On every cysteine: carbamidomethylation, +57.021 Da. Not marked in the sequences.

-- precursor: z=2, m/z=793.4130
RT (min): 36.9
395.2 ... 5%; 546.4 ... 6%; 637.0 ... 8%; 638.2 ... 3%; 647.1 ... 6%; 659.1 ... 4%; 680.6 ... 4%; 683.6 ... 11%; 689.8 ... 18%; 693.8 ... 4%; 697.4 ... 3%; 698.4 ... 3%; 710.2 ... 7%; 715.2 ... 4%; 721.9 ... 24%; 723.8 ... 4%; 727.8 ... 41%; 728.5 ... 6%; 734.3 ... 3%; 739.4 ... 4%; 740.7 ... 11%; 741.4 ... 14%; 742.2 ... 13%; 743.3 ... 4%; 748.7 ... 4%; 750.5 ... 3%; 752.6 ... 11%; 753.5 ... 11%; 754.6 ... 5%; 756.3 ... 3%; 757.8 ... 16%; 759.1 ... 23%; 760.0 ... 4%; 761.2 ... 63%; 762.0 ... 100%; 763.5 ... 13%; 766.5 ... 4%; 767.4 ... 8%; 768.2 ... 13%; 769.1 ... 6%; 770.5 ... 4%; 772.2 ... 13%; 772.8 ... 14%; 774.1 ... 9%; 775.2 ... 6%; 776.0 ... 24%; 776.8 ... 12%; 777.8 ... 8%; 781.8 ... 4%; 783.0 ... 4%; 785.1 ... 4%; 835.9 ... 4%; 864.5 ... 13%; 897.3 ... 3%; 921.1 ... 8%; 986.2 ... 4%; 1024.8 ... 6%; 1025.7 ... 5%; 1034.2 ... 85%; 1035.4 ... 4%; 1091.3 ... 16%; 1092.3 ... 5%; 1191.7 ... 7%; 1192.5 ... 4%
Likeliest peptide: RLQAFQGYQVTM(+15.99)K
Confidence: 0.50
Alternatives: something unlisted (prob. 0.50)
Precursor neutral mass: 1584.811 Da
Annotated peaks:
395.2 y3
767.4 y6-18
1191.7 b10
1192.5 b10 isotope

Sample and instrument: Recorded for this sample: material: liver. Peptides were produced with trypsin as the protease. Dissociation method: CID. MS2 resolution: low (0.5 m/z tolerance).